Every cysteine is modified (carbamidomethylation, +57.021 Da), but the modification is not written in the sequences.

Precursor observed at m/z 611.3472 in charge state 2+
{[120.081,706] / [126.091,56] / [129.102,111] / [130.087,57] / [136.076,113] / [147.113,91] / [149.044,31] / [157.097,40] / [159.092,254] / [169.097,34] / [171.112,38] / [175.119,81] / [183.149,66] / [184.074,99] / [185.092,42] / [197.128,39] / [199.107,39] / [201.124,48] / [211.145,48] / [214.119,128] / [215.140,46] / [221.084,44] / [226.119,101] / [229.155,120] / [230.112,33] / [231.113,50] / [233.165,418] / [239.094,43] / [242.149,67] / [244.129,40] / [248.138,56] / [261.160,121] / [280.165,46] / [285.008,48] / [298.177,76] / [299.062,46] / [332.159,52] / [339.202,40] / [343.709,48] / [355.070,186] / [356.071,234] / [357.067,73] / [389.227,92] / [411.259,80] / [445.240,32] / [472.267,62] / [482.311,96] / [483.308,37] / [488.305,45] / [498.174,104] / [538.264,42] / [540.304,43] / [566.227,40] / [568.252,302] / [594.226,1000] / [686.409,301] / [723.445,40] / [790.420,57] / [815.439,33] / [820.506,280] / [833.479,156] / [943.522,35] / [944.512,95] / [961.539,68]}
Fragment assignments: 120.081 -> imm(F), 129.102 -> y1-H2O, 130.087 -> y1-NH3, 147.113 -> y1, 233.165 -> a2, 261.160 -> b2, 280.165 -> internal PTV-H2O, 298.177 -> internal PTV, 343.709 -> y6(2+), 411.259 -> internal PTVL, 472.267 -> y8-H2O(2+), 488.305 -> y4, 540.304 -> internal PTVLE, 686.409 -> y6, 815.439 -> b7-H2O, 833.479 -> y7, 943.522 -> y8-H2O, 944.512 -> y8-NH3, 961.539 -> y8
Proposed peptide: FLQFPTVLEK (prob. 0.99)
Modified residues: none; Elemental formula: C60H92N12O15; Calculated monoisotopic mass: 1220.6805 Da; Mass error: -0.5 ppm; Matched intensity: 36%; Bonds covered: 5 of 9

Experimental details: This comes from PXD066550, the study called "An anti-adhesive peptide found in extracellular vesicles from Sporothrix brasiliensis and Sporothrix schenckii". The sample was prepared from Sporothrix sp. Proteins were subjected to digestion with trypsin. MS/MS on Orbitrap Exploris 480, fragmentation by HCD.